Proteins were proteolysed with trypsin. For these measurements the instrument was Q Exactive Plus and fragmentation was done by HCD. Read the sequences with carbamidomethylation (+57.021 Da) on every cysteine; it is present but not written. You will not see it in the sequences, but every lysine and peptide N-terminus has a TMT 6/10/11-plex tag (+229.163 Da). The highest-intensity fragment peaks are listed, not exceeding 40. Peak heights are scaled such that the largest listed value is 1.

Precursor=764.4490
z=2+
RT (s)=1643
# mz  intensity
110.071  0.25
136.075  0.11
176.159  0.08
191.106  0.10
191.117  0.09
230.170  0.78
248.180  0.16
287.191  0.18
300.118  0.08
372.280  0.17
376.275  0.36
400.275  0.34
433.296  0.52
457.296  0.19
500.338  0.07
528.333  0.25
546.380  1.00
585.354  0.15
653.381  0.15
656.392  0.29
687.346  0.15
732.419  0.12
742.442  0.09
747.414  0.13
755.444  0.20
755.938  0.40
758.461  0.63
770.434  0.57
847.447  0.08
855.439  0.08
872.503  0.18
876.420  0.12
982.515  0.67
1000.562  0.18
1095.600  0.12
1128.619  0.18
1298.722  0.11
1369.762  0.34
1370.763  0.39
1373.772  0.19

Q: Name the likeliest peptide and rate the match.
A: GLGAGANPDIGK [99%]

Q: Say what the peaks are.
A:
546.380,y3
230.170,tag ion
982.515,b9
758.461,y5
770.434,b7
433.296,y2
755.938,parent-17^2+
376.275,y1
400.275,b2
656.392,b6
528.333,b4
755.444,parent-18^2+
457.296,b3
287.191,b1
1000.562,y8
1128.619,y10
872.503,y6
372.280,a2
585.354,b5
1095.600,b10
742.442,a7
500.338,a4

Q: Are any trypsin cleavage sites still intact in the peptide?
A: Missed sites: 0.